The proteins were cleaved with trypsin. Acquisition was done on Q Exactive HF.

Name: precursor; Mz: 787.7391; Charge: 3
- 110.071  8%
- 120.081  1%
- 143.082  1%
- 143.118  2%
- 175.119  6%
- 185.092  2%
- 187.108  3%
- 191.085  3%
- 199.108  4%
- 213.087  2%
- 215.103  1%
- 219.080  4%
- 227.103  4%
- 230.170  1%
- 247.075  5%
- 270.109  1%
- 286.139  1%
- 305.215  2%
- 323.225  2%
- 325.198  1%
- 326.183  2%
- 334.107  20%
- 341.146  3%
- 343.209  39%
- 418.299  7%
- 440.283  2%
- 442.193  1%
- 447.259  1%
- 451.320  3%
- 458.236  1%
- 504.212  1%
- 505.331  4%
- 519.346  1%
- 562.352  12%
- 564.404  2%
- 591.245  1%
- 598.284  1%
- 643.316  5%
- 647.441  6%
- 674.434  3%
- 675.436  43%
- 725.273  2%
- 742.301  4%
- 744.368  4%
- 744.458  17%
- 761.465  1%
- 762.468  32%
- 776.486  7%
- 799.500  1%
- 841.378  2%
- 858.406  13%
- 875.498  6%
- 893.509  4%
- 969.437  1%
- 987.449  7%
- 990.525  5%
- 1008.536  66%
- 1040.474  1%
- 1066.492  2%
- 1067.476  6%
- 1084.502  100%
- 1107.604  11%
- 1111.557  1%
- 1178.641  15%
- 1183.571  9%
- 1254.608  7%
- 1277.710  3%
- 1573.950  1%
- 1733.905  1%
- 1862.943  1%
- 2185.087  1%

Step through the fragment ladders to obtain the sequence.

Precursor: m/z 787.7391; charge: 3+; neutral mass: 2360.195 Da.

y series, reading in from the C-terminus, initial value water plus a proton (19.018):
y1 175.119: +156.101 = R
y3 343.209: +168.090 = a gap that fits A + P (order open)
y4 458.236: +115.027 = D
y6 643.316: +185.080 = a gap that fits A + N, or G + Q (order open)
y7 744.368: +101.052 = T
y8 858.406: +114.038 = N
y9 987.449: +129.043 = E
y10 1084.502: +97.053 = P
y11 1183.571: +99.069 = V
y12 1254.608: +71.037 = A
From the final y ion to the full peptide (MH+): 1106.59 = a stretch that the mass alone does not identify

b series read N-terminus first; origin at a proton (1.007):
b1 418.299: +417.292 = L/I with the terminal +304.21
b2 505.331: +87.032 = S
b3 562.352: +57.021 = G
b4 675.436: +113.084 = L/I
b5 762.468: +87.032 = S
b6 893.509: +131.041 = M
b7 1008.536: +115.027 = D
b8 1107.604: +99.068 = V
b9 1178.641: +71.037 = A
b10 1277.710: +99.069 = V

Result: [TMTpro]-LSGLSMDVAVPENT{185.080}D{168.090}R, incomplete where a mass is shown. I and L are not distinguished.

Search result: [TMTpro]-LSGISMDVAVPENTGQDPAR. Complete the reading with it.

Gap 185.080 -> GQ (185.080)
Gap 168.090 -> PA (168.090)
Whole peptide: calculated 2360.197 Da, measured 2360.195.

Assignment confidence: 0.99
Peak identities: y10 1084.502, b7 1008.536, b4 675.436, y3 343.209, b5 762.468, int. SMD 334.107, b5-H2O 744.458, b9 1178.641, y8 858.406, b3 562.352, b8 1107.604, y11 1183.571, b1 418.299, y12 1254.608, y9 987.449, y10-NH3 1067.476, b6-H2O 875.498, y1 175.119, a4 647.441, int. MD 247.075, y6 643.316, b7-H2O 990.525, int. PE 227.103, y7 744.368, b6 893.509, int. SM 219.080, int. PE-CO 199.108, b2 505.331, b10 1277.710, int. SM-CO 191.085, int. DV-CO 187.108, int. PEN 341.146, y8-NH3 841.378, y10-H2O 1066.492, int. DP 213.087, y3-NH3 326.183, int. DP-CO 185.092, intact tag 305.215, int. DV 215.103, y4 458.236, y9-H2O 969.437, y3-H2O 325.198, int. PENT 442.193, int. DVA 286.139